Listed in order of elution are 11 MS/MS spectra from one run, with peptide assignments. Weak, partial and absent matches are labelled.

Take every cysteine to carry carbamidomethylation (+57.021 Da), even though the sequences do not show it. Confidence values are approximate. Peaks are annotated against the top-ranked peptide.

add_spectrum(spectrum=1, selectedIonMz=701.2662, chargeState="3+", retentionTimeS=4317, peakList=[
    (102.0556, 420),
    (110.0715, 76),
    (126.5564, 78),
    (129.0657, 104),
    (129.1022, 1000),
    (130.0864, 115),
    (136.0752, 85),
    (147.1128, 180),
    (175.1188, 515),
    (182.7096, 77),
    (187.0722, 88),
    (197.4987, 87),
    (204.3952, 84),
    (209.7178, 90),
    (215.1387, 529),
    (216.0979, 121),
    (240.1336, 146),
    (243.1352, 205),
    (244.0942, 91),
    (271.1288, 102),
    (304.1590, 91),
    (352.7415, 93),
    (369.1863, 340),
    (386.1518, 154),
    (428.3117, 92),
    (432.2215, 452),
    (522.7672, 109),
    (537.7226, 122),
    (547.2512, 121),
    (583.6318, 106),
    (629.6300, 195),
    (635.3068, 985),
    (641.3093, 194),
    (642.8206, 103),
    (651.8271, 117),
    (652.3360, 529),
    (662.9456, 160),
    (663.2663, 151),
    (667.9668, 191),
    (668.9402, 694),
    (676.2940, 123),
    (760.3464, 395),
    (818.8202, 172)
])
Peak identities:
m/z 102.0556: E immonium
m/z 175.1188: y1
m/z 215.1387: a2
m/z 243.1352: b2
m/z 244.0942: internal-GGE
m/z 304.1590: y2
m/z 432.2215: y4
m/z 537.7226: y10-H3PO4²⁺
m/z 547.2512: y5
m/z 676.2940: y6
Candidates, best first:
#1 LESGGGGEGGEGT(ph)EEEDGAER - strong, 85%
#2 another sequence or form - very weak, 15%
Mods: phosphorylation on T13
Elemental formula: C77H121N24O43P
Monoisotopic mass: 2100.7757 Da
Precursor mass error: +0.5 ppm
Protein: Protein arginine N-methyltransferase 6 (PRMT6, Q96LA8)
Protein's organism: Homo sapiens
Measured neutral mass: 2100.777 Da

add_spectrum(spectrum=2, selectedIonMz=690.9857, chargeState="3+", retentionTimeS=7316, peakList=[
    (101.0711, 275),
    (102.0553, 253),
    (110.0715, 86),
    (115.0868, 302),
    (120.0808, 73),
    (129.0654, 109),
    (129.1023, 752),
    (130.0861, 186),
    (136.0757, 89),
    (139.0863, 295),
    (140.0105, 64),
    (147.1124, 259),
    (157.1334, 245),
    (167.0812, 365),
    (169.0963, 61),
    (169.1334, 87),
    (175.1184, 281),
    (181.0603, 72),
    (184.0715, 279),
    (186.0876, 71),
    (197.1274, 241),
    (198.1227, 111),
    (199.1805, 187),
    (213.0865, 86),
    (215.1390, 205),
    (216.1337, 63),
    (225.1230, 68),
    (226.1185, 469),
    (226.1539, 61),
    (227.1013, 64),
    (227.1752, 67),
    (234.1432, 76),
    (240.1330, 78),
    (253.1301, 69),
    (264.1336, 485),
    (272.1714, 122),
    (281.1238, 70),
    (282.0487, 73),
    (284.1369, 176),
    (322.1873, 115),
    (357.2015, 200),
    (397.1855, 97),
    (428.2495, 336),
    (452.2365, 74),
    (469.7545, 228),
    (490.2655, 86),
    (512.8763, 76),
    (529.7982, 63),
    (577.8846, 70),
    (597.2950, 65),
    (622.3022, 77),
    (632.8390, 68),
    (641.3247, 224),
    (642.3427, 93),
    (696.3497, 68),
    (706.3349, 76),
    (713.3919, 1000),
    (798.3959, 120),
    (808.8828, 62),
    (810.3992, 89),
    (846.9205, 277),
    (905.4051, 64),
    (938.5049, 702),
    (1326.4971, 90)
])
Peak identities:
m/z 101.0711: Q immonium
m/z 102.0553: E immonium
m/z 129.1023: y1-H2O
m/z 130.0861: y1-NH3
m/z 147.1124: y1
m/z 184.0715: b3-H3PO4
m/z 216.1337: y2-H2O
m/z 234.1432: y2
m/z 281.1238: b4-H3PO4
m/z 282.0487: b3
m/z 357.2015: y6²⁺
m/z 469.7545: y8²⁺
m/z 696.3497: y13-H2O²⁺
m/z 706.3349: b8-H3PO4
m/z 713.3919: y6
m/z 798.3959: y14²⁺
m/z 846.9205: y15²⁺
m/z 938.5049: y8
Candidates, best first:
#1 GGS(ph)PPWAANSQPQPPRESK - strong, 90%
Mods: phosphorylation on S3
Elemental formula: C86H132N27O31P
Monoisotopic mass: 2069.9320 Da
Precursor mass error: +1.6 ppm
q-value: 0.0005
Protein: Myosin light chain kinase, smooth muscle (MYLK, Q15746)
Protein's organism: Homo sapiens
Measured neutral mass: 2069.935 Da

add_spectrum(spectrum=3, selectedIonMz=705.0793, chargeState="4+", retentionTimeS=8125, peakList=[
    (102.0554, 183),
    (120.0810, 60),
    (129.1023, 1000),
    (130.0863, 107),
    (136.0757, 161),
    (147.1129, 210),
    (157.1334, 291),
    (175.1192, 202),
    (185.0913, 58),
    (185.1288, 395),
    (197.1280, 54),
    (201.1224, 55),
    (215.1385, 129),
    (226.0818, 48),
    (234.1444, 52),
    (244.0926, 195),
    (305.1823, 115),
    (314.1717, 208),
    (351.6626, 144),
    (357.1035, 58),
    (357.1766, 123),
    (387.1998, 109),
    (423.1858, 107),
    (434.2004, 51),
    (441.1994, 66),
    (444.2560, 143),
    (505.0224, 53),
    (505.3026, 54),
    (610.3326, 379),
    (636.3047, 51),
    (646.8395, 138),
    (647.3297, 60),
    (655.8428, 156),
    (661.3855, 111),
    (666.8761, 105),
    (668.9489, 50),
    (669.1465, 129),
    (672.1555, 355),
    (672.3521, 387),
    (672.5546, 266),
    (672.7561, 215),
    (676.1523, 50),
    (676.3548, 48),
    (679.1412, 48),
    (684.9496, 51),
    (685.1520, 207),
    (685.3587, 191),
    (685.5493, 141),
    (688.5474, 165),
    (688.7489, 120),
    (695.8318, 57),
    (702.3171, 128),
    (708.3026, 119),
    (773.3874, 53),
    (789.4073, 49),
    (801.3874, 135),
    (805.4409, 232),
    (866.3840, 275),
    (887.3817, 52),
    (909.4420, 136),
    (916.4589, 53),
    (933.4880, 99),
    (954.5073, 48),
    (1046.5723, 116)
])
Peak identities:
m/z 102.0554: E immonium
m/z 129.1023: y1-H2O
m/z 130.0863: y1-NH3
m/z 136.0757: Y immonium
m/z 147.1129: y1
m/z 201.1224: y4-NH3²⁺
m/z 234.1444: y2
m/z 305.1823: y3
m/z 351.6626: b6²⁺
m/z 505.3026: y5
m/z 661.3855: y7
m/z 666.8761: y14²⁺
m/z 702.3171: b6
m/z 773.3874: a7
m/z 801.3874: b7
m/z 805.4409: y9
m/z 909.4420: y19-H3PO4²⁺
m/z 916.4589: y10-NH3
m/z 933.4880: y10
m/z 1046.5723: y11
Candidates, best first:
#1 SKGHYEVTGS(ph)DDETGKLQGSGVSLASK - moderate, 80%
#2 SKGHYEVT(ph)GSDDETGKLQGSGVSLASK - very weak, 5%
#3 another sequence or form - very weak, 15%
Protein: Neuroblast differentiation-associated protein AHNAK (AHNAK, Q09666)
Protein's organism: Homo sapiens
Measured neutral mass: 2816.288 Da

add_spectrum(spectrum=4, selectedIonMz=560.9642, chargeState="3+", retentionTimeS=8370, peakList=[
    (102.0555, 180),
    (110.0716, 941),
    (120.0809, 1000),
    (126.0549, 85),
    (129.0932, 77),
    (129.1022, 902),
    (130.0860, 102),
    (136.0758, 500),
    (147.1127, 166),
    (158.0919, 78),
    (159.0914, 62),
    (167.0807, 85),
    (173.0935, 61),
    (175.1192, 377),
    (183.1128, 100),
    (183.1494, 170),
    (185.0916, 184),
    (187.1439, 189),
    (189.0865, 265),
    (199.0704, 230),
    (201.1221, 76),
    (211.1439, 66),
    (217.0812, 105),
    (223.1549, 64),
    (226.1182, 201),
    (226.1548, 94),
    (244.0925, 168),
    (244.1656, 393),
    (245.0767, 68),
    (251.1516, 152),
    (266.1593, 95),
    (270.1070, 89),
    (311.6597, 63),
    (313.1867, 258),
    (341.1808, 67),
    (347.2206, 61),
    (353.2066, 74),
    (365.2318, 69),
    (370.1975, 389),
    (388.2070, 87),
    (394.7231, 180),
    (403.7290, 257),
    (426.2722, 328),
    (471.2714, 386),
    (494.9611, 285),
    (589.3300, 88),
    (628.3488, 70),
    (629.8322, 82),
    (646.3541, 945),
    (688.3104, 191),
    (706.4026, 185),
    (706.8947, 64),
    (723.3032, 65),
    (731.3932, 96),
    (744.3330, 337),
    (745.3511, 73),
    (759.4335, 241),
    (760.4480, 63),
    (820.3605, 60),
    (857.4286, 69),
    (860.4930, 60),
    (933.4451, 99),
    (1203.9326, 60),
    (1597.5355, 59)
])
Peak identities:
m/z 110.0716: H immonium
m/z 129.1022: y1-H2O
m/z 130.0860: y1-NH3
m/z 136.0758: Y immonium
m/z 147.1127: y1
m/z 226.1548: y2-H2O
m/z 244.1656: y2
m/z 266.1593: b2
m/z 313.1867: y3-H3PO4
m/z 347.2206: b3-H2O
m/z 353.2066: b7-H2O²⁺
m/z 365.2318: b3
m/z 403.7290: b8-H2O²⁺
m/z 426.2722: y4-H3PO4
m/z 589.3300: y5-H3PO4
m/z 646.3541: y6-H3PO4
m/z 744.3330: y6
m/z 759.4335: y7-H3PO4
m/z 857.4286: y7
m/z 860.4930: y8-H3PO4
Candidates, best first:
#1 HKVISGTTLGYLS(ph)PK - very strong, 99%
Mods: phosphorylation on S13
Elemental formula: C73H122N19O24P
Monoisotopic mass: 1679.8648 Da
Precursor mass error: +3.6 ppm
Protein: Double-stranded RNA-binding protein Staufen homolog 2 (STAU2, Q9NUL3)
Protein's organism: Homo sapiens
Measured neutral mass: 1679.871 Da

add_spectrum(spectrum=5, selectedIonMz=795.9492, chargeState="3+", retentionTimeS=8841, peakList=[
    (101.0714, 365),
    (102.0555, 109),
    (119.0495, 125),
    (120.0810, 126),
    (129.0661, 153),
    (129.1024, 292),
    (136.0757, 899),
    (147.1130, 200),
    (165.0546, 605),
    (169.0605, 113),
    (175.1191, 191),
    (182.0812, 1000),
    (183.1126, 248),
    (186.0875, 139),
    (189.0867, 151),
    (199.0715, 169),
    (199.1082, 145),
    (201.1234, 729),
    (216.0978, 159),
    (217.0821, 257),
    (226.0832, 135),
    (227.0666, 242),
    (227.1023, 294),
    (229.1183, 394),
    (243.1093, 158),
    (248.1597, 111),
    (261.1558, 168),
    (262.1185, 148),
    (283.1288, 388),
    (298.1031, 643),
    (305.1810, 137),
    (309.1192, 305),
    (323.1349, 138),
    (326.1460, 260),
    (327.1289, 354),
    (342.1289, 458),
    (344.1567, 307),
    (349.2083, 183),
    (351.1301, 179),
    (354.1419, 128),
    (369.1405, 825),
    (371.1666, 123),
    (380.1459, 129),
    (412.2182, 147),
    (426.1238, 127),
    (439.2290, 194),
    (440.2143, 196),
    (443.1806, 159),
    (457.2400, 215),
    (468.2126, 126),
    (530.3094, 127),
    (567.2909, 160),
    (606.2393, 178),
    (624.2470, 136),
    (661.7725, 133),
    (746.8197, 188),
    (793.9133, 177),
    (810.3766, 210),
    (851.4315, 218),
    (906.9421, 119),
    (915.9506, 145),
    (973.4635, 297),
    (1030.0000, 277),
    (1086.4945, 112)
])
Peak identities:
m/z 101.0714: a1
m/z 102.0555: E immonium
m/z 136.0757: Y immonium
m/z 182.0812: y1
m/z 199.0715: b2-NH3
m/z 216.0978: b2
m/z 283.1288: y2
m/z 326.1460: b3-H2O
m/z 327.1289: b3-NH3
m/z 342.1289: internal-DPE
m/z 344.1567: b3
m/z 371.1666: internal-QNQ
m/z 380.1459: y3-H2O
m/z 439.2290: b4-H2O
m/z 440.2143: b4-NH3
m/z 443.1806: internal-PEDT
m/z 457.2400: b4
m/z 567.2909: b5-H2O
m/z 606.2393: y5-H2O
m/z 624.2470: y5
m/z 810.3766: b7-NH3
Candidates, best first:
#1 QSQIQNQQGEDS(ph)GS(ph)DPEDTY - strong, 90%
Mods: phosphorylation on S12 and phosphorylation on S14
Elemental formula: C88H134N26O48P2
Monoisotopic mass: 2384.8319 Da
Precursor mass error: -2.6 ppm
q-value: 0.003
Protein: DNA ligase 1 (LIG1, P18858)
Protein's organism: Homo sapiens
Measured neutral mass: 2384.826 Da

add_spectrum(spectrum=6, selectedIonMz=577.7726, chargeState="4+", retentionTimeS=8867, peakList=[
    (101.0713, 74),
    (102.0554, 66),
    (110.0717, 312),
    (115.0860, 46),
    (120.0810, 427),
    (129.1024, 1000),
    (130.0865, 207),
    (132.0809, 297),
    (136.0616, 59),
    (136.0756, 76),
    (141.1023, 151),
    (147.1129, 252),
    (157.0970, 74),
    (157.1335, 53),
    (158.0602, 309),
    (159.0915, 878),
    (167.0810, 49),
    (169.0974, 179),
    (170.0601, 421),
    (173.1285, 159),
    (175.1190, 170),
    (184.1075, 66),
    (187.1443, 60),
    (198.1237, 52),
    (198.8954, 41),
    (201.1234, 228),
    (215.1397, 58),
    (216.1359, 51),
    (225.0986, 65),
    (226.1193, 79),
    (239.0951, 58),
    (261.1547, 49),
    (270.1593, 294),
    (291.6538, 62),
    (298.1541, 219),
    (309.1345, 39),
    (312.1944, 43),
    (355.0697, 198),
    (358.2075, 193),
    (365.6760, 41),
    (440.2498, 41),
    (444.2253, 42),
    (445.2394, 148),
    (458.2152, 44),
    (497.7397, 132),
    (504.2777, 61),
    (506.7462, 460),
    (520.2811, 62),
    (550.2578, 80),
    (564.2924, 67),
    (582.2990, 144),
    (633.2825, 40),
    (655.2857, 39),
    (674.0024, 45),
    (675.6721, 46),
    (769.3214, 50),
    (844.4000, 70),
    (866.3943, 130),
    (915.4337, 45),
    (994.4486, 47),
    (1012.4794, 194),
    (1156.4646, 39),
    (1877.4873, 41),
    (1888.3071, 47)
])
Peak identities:
m/z 102.0554: E immonium
m/z 110.0717: H immonium
m/z 120.0810: F immonium
m/z 129.1024: y1-H2O
m/z 130.0865: y1-NH3
m/z 141.1023: internal-PA-CO
m/z 147.1129: y1
m/z 159.0915: W immonium
m/z 169.0974: internal-PA
m/z 173.1285: internal-LS-CO
m/z 201.1234: internal-LS
m/z 225.0986: internal-HS
m/z 261.1547: y2
m/z 291.6538: y5²⁺
m/z 298.1541: b2-NH3
m/z 358.2075: y3
m/z 444.2253: b3
m/z 445.2394: y4
m/z 458.2152: y8²⁺
m/z 497.7397: y9-H2O²⁺
m/z 506.7462: y9²⁺
m/z 550.2578: y10²⁺
m/z 564.2924: y5-H2O
m/z 582.2990: y5
m/z 655.2857: internal-PAFDHS
m/z 844.4000: y7
m/z 915.4337: y8
m/z 1012.4794: y9
Candidates, best first:
#1 WKELS(ph)KEDLSPAFDHSPNK - moderate, 80%
#2 WKELSKEDLS(ph)PAFDHSPNK - very weak, 15%
Protein: Tyrosine-protein phosphatase non-receptor type 2 (PTPN2, P17706)
Protein's organism: Homo sapiens
Measured neutral mass: 2307.061 Da

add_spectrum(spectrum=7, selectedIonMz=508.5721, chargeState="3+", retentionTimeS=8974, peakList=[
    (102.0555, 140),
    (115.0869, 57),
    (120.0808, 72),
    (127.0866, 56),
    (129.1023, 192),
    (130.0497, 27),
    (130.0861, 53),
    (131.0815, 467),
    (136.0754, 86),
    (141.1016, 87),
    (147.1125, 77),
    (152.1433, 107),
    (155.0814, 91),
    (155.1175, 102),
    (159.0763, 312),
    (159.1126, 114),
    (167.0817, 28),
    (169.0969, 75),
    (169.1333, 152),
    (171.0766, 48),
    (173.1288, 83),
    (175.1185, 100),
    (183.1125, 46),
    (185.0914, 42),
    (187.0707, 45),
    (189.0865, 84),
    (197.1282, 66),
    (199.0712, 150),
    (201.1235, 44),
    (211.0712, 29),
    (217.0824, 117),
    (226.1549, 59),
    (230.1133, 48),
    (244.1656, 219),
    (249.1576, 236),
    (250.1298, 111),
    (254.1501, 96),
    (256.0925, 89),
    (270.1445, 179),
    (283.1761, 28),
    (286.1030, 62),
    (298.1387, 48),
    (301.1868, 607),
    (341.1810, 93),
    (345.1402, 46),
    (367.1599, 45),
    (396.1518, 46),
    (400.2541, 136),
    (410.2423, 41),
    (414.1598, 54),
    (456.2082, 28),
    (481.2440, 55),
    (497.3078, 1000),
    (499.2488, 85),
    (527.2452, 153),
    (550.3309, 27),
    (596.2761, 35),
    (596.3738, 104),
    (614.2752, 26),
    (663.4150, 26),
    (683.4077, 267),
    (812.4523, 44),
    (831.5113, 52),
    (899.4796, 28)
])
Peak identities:
m/z 102.0555: E immonium
m/z 127.0866: internal-GP-CO
m/z 129.1023: y1-H2O
m/z 130.0861: y1-NH3
m/z 131.0815: a2
m/z 147.1125: y1
m/z 155.0814: internal-GP
m/z 159.0763: b2
m/z 169.1333: internal-VP-CO
m/z 173.1288: internal-IS-CO
m/z 183.1125: internal-IS-H2O
m/z 187.0707: internal-AD
m/z 189.0865: internal-SE-CO
m/z 197.1282: internal-VP
m/z 199.0712: internal-SE-H2O
m/z 201.1235: internal-IS
m/z 217.0824: internal-SE
m/z 226.1549: y2-H2O
m/z 230.1133: b3
m/z 244.1656: y2
m/z 249.1576: y5²⁺
m/z 254.1501: internal-PVG
m/z 283.1761: y3-H2O
m/z 301.1868: y3
m/z 345.1402: b4
m/z 400.2541: y4
m/z 414.1598: b5-H3PO4
m/z 497.3078: y5
m/z 527.2452: b6-H3PO4
m/z 596.3738: y6
m/z 614.2752: b7-H3PO4
m/z 683.4077: y7
m/z 812.4523: y8
m/z 899.4796: y9
Candidates, best first:
#1 SAADS(ph)ISESVPVGPK - strong, 95%
Mods: phosphorylation on S5
Elemental formula: C61H103N16O27P
Monoisotopic mass: 1522.6916 Da
Precursor mass error: +1.9 ppm
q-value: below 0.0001
Protein: Ubiquitin carboxyl-terminal hydrolase 5 (USP5, P45974)
Protein's organism: Homo sapiens
Measured neutral mass: 1522.694 Da

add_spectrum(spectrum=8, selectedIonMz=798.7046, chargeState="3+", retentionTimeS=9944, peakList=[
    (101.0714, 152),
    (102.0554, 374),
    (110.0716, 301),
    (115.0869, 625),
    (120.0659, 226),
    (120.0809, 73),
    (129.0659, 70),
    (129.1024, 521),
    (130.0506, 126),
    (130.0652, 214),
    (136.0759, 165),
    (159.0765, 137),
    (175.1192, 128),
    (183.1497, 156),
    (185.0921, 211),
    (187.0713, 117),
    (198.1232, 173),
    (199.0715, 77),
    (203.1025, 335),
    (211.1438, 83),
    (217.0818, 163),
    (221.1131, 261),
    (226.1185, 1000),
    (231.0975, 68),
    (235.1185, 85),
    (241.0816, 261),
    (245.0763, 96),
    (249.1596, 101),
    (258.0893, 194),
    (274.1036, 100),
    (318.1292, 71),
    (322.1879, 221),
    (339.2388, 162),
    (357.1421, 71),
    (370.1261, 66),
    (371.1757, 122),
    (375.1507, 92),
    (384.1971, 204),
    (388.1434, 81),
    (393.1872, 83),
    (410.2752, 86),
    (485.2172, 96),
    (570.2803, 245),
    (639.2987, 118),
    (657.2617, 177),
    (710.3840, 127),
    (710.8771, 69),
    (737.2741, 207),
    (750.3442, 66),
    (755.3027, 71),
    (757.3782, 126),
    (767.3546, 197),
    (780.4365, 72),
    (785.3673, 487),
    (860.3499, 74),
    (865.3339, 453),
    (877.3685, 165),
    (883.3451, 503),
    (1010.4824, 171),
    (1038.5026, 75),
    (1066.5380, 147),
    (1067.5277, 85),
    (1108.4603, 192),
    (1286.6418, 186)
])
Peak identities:
m/z 101.0714: Q immonium
m/z 102.0554: y1-H2O
m/z 120.0659: y1
m/z 203.1025: y2-H2O
m/z 221.1131: y2
m/z 274.1036: internal-GDT
m/z 318.1292: y3-H2O
m/z 339.2388: internal-PLK
m/z 371.1757: internal-PCL
m/z 375.1507: y4-H2O
m/z 384.1971: b4-H3PO4
m/z 388.1434: internal-NGDT
m/z 393.1872: b7-H3PO4²⁺
m/z 410.2752: internal-PLKA
m/z 485.2172: internal-PCLN
m/z 570.2803: b5-H3PO4
m/z 657.2617: internal-PCLNGD
m/z 710.3840: b13-H3PO4²⁺
m/z 737.2741: b6-H2O
m/z 785.3673: b7-H3PO4
m/z 860.3499: y8-NH3
m/z 865.3339: b7-H2O
m/z 877.3685: y8
m/z 883.3451: b7
m/z 1010.4824: b9-H3PO4
m/z 1038.5026: b19-H3PO4²⁺
m/z 1108.4603: b9
m/z 1286.6418: y12
Candidates, best first:
#1 TRGS(ph)WSQPQPLKAPCLNGDTT - moderate, 70%
#2 T(ph)RGSWSQPQPLKAPCLNGDTT - very weak, 20%
Protein: RAS protein activator like-3 (RASAL3, Q86YV0)
Protein's organism: Homo sapiens
Measured neutral mass: 2393.092 Da

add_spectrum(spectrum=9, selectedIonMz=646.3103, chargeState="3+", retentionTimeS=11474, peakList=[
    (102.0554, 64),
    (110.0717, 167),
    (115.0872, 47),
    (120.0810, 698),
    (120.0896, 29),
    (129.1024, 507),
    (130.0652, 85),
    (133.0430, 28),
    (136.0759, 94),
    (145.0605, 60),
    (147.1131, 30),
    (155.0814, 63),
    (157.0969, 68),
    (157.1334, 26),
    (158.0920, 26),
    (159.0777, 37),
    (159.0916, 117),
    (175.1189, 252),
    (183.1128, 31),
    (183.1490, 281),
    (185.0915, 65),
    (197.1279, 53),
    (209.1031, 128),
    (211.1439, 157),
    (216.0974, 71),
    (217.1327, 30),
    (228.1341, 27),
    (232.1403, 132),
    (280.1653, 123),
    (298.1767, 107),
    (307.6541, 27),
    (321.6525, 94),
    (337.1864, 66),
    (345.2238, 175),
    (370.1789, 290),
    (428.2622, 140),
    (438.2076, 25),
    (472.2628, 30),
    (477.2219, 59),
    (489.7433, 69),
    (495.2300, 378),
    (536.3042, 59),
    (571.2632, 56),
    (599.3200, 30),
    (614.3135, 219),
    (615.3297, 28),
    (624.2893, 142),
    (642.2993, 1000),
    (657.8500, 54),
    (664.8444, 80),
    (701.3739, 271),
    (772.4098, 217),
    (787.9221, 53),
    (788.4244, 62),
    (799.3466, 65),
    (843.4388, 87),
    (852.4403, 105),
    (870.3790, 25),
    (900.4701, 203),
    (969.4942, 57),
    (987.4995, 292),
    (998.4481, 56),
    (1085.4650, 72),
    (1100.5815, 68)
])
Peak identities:
m/z 110.0717: H immonium
m/z 120.0810: F immonium
m/z 145.0605: internal-SG
m/z 158.0920: y1-NH3
m/z 159.0777: internal-AS
m/z 159.0916: W immonium
m/z 175.1189: y1
m/z 183.1490: internal-PL-CO
m/z 209.1031: b2
m/z 211.1439: internal-PL
m/z 216.0974: internal-SGA
m/z 232.1403: y2
m/z 280.1653: internal-PLS-H2O
m/z 298.1767: internal-PLS
m/z 321.6525: b7²⁺
m/z 345.2238: y3
m/z 370.1789: b8²⁺
m/z 428.2622: y4-H3PO4
m/z 438.2076: b5
m/z 477.2219: b6-H2O
m/z 489.7433: b11-H2O²⁺
m/z 495.2300: b6
m/z 599.3200: y12-H3PO4²⁺
m/z 624.2893: b7-H2O
m/z 642.2993: b7
m/z 701.3739: y6-H3PO4
m/z 772.4098: y7-H3PO4
m/z 799.3466: y6
m/z 843.4388: y8-H3PO4
m/z 852.4403: b9
m/z 870.3790: y7
m/z 900.4701: y9-H3PO4
m/z 987.4995: y10-H3PO4
m/z 998.4481: y9
m/z 1085.4650: y10
m/z 1100.5815: y11-H3PO4
Candidates, best first:
#1 HASAAGFPLSGAASWT(ph)LGR - moderate, 70%
#2 HASAAGFPLSGAAS(ph)WTLGR - very weak, 25%
Protein: Rho GTPase-activating protein 45 (ARHGAP45, Q92619)
Protein's organism: Homo sapiens
Measured neutral mass: 1935.909 Da

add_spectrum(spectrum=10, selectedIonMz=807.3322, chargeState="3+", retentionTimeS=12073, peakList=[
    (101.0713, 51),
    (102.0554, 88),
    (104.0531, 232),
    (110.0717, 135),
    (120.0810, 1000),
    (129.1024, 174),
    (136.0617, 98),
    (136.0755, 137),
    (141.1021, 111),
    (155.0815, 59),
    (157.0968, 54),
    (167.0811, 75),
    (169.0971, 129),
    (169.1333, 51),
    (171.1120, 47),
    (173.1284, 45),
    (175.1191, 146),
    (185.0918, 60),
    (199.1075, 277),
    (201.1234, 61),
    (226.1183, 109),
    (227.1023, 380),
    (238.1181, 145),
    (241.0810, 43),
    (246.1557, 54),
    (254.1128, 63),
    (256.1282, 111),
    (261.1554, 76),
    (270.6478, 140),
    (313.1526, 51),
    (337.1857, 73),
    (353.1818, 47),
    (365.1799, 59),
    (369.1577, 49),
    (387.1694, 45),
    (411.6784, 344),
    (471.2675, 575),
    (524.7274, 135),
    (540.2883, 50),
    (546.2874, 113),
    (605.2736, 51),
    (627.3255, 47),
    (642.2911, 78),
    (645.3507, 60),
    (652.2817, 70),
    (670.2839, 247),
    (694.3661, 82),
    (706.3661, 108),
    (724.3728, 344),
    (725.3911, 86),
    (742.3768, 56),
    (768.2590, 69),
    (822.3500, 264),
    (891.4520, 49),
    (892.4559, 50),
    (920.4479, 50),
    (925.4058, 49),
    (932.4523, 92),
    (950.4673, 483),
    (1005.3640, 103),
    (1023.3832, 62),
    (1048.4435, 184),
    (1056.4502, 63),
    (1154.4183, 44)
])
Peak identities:
m/z 102.0554: E immonium
m/z 104.0531: M immonium
m/z 120.0810: F immonium
m/z 141.1021: internal-PA-CO
m/z 155.0815: internal-PG
m/z 157.0968: internal-PS-CO
m/z 167.0811: internal-PS-H2O
m/z 169.0971: internal-PA
m/z 175.1191: y1
m/z 185.0918: internal-PS
m/z 199.1075: internal-PE-CO
m/z 226.1183: internal-PGA
m/z 227.1023: internal-PE
m/z 238.1181: internal-PAS-H2O
m/z 246.1557: y2
m/z 256.1282: internal-PAS
m/z 270.6478: y6-H3PO4²⁺
m/z 387.1694: internal-PASM
m/z 411.6784: y8²⁺
m/z 471.2675: y5
m/z 524.7274: y10²⁺
m/z 540.2883: y6-H3PO4
m/z 605.2736: internal-PASMFA
m/z 627.3255: y7-H3PO4
m/z 670.2839: b7-H3PO4
m/z 724.3728: y8-H3PO4
m/z 768.2590: b7
m/z 822.3500: y8
m/z 925.4058: b10-H3PO4
m/z 950.4673: y10-H3PO4
m/z 1005.3640: b10-H2O
m/z 1023.3832: b10
m/z 1048.4435: y10
m/z 1056.4502: b11-H3PO4
m/z 1154.4183: b11
Candidates, best first:
#1 SAMDS(ph)PVPASMFAPEPSS(ph)PGAAR - moderate, 75%
#2 S(ph)AMDSPVPASMFAPEPSS(ph)PGAAR - very weak, 10%
Protein: GTP-binding protein 1 (GTPBP1, O00178)
Protein's organism: Homo sapiens
Measured neutral mass: 2418.975 Da

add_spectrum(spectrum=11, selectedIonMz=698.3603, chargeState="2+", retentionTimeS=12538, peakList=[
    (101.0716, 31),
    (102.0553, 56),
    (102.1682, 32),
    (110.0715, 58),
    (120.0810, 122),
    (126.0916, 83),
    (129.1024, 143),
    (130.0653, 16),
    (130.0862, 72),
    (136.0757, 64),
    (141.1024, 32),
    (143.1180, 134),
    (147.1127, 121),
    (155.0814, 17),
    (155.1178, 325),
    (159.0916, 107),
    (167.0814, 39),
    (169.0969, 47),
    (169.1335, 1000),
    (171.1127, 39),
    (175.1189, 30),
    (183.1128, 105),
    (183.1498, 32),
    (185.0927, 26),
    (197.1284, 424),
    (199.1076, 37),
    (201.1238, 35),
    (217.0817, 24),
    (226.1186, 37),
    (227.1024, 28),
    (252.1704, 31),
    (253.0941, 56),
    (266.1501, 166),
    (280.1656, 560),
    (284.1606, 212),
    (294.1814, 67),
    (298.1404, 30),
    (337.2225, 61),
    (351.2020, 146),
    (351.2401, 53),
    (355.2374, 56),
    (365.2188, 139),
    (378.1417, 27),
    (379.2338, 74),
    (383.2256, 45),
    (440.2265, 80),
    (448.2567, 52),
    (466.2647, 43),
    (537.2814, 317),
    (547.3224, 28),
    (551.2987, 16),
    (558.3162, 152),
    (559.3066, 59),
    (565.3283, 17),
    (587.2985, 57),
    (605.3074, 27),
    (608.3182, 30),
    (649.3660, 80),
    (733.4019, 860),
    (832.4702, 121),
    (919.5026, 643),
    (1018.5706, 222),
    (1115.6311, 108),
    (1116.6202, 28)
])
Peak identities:
m/z 120.0810: F immonium
m/z 129.1024: y1-H2O
m/z 130.0862: y1-NH3
m/z 147.1127: y1
m/z 159.0916: W immonium
m/z 169.1335: internal-PV-CO
m/z 183.1128: b2-H3PO4
m/z 197.1284: internal-PV
m/z 253.0941: a2
m/z 266.1501: internal-PVS-H2O
m/z 280.1656: b3-H3PO4
m/z 284.1606: internal-PVS
m/z 294.1814: y2
m/z 351.2020: y3
m/z 378.1417: b3
m/z 379.2338: b4-H3PO4
m/z 383.2256: internal-PVSV
m/z 440.2265: internal-PVWG
m/z 466.2647: b5-H3PO4
m/z 537.2814: y4
m/z 558.3162: y10²⁺
m/z 565.3283: b6-H3PO4
m/z 587.2985: internal-PVWGF
m/z 649.3660: parent-H3PO4²⁺
m/z 733.4019: y6
m/z 832.4702: y7
m/z 919.5026: y8
m/z 1018.5706: y9
m/z 1115.6311: y10
Candidates, best first:
#1 S(ph)LPVSVPVWGFK - very strong, 99%
Mods: phosphorylation on S1
Elemental formula: C65H99N14O18P
Monoisotopic mass: 1394.6999 Da
Precursor mass error: +4.4 ppm
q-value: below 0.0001
Protein: Proline-rich AKT1 substrate 1 (AKT1S1, Q96B36)
Protein's organism: Homo sapiens
Measured neutral mass: 1394.706 Da

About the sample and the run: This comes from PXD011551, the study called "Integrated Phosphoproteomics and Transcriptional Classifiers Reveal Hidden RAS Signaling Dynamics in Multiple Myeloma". The sample material stems from Homo sapiens. Phosphoproteomics of human multiple myeloma cell lines to study RAS-related signaling. Here two lines, MM.1S and AMO-1, are profiled in three biological replicates each, label-free. Sample details: health: multiple myeloma; strain: AMO-1; extract: phosphopeptide enrichment (Fe3+-IMAC). The peptides result from digestion with trypsin. For these measurements the instrument was Q Exactive Plus and fragmentation was done by HCD.